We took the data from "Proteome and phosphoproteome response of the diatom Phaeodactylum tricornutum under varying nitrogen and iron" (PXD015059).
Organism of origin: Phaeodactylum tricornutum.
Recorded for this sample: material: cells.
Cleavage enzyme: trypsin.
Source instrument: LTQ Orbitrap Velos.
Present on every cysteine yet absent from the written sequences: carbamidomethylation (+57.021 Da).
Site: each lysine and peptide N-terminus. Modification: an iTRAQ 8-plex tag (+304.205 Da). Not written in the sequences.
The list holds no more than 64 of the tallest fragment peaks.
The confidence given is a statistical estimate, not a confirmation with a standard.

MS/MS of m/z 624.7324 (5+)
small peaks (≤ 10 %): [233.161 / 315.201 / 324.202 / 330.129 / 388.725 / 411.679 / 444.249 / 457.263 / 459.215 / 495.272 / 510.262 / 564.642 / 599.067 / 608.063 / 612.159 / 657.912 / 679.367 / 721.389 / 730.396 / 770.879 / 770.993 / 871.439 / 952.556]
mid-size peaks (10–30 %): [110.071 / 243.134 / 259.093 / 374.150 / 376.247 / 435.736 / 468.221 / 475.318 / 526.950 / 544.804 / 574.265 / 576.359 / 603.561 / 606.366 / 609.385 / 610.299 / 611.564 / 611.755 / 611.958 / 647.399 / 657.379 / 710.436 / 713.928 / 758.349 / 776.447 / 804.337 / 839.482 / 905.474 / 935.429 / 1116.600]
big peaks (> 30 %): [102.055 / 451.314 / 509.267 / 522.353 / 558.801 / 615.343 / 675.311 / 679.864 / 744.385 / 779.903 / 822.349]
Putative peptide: AVTAEEGQEFADANGLLFLETSAK
Match probability: 99%
Precursor mass error: -0.9 ppm | Bonds covered: 12 of 23 | Protein match: Uncharacterized protein (Rab2, B7G5M5) | Taxon: Phaeodactylum tricornutum | Residues the ladder does not order: G7-F18
Explained peaks: 451.314 y(1), 522.353 y(2), 102.055 immonium E, 376.247 b(1), 710.436 y(4), 609.385 y(3), 475.318 b(2), 776.447 b(5), 839.482 y(5), 905.474 b(6), 576.359 b(3), 647.399 b(4), 952.556 y(6)